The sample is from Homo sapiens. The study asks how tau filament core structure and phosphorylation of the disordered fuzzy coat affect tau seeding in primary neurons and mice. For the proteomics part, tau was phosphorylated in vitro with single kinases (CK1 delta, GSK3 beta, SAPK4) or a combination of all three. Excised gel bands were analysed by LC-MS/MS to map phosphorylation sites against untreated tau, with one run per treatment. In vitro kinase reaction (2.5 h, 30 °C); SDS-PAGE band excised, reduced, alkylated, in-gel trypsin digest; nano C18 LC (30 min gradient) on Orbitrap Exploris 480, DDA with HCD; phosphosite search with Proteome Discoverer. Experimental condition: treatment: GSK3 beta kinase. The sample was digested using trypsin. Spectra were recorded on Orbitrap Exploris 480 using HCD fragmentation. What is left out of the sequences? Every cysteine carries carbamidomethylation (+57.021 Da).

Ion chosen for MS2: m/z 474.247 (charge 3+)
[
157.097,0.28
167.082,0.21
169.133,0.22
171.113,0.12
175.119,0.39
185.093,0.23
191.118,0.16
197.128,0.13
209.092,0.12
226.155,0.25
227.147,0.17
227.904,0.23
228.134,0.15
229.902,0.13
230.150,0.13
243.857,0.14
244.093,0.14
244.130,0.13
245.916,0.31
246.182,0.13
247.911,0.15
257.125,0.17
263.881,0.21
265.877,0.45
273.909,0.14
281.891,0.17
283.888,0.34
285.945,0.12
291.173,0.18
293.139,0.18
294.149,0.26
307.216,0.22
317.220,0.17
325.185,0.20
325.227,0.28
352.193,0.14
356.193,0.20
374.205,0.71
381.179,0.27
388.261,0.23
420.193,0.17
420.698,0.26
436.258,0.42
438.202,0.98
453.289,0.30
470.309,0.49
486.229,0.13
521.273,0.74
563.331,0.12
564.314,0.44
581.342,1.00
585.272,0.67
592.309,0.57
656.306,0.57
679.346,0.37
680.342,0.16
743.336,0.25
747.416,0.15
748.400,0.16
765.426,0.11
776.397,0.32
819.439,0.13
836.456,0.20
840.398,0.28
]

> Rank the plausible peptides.
- KPVQQPSAFGSM[Oxidation]K, probability 0.99

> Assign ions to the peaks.
ion	m/z
b5	581.342
y4	438.202
y5-CH4SO	521.273
b7-H2O^2	374.205
y5	585.272
y6-CH4SO	592.309
y6	656.306
b5-NH3	564.314
b4-NH3	436.258
y7-CH4SO	679.346
y8-CH4SO	776.397
b4	453.289
int. PS-CO	157.097
y8	840.398
b3	325.227
y3	381.179
y8^2	420.698
y2	294.149
y7	743.336
b2	226.155
int. PS	185.093
int. PV-CO	169.133
b3-H2O	307.216
int. PS-H2O	167.082
int. VQQ	356.193
int. PVQ	325.185
b8	836.456
y5^2	293.139
b5^2	291.173
b4^2	227.147
y4-H2O	420.193
int. QQ	257.125
b7-NH3	748.400
int. VQ	228.134
b7-H2O	747.416
y2-CH4SO	230.150
b8-NH3	819.439
int. PV	197.128
b5-H2O	563.331
b7	765.426

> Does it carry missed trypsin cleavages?
Missed sites: 0.

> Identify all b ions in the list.
b2, b3, b4, b5, b7 and b8.

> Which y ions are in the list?
y2, y3, y4, y5, y6, y7 and y8.

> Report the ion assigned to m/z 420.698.
m/z 420.698 is labelled y8^2, which refers to the last 8 residues (PSAFGSMK), charge 2+.